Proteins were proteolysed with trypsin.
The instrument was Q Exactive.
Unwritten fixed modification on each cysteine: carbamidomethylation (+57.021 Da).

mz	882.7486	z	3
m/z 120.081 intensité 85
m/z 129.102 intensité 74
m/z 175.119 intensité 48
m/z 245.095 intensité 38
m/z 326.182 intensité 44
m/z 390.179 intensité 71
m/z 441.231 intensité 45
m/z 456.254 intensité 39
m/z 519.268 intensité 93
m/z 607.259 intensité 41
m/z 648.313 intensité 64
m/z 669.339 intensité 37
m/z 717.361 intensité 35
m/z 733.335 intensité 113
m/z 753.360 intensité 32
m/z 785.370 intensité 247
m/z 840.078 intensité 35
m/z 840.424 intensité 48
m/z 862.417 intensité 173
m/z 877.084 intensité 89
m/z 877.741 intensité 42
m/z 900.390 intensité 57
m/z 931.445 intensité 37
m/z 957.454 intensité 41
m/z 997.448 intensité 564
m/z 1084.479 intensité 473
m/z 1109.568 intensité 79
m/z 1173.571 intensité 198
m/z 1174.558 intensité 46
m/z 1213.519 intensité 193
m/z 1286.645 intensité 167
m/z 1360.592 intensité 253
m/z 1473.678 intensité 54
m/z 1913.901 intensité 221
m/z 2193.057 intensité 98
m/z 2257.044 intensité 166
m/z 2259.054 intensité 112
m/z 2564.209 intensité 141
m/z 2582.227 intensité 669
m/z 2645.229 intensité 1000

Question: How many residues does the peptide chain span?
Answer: 22 residues in total.

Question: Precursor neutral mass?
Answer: 2645.224 Da, calculated as (m/z − 1.00728) × 3.

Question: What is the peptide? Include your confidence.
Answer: KNM(+15.99)PM(+15.99)VPTLELFESPDHEGWTR (99%)

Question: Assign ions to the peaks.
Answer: 120.081 is immonium F, 175.119 is y(1), 245.095 is int. M(+15.99)P, 326.182 is b(3)-CH4SO, 390.179 is b(3), 441.231 is int. PTLE, 519.268 is y(4), 607.259 is y(10)++, 648.313 is y(5), 669.339 is b(6)-CH4SO, 717.361 is b(12)++, 733.335 is b(6), 785.370 is y(6), 877.084 is prec-NH3+++, 900.390 is y(7), 931.445 is b(8), 957.454 is y(16)++, 997.448 is y(8), 1084.479 is y(9), 1109.568 is b(10)-CH4SO, 1173.571 is b(10), 1213.519 is y(10), 1286.645 is b(11), 1360.592 is y(11), 1473.678 is y(12), 1913.901 is y(16), 2193.057 is y(19)-CH4SO, 2257.044 is y(19)

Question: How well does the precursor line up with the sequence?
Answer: Calculated m/z: 882.7491; error: -0.5 ppm.

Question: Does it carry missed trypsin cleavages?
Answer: No cut occurred after K1, so the count is 1.

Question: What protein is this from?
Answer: Cytosol aminopeptidase (S-Lap7, Q500X4), residues 174 to 195.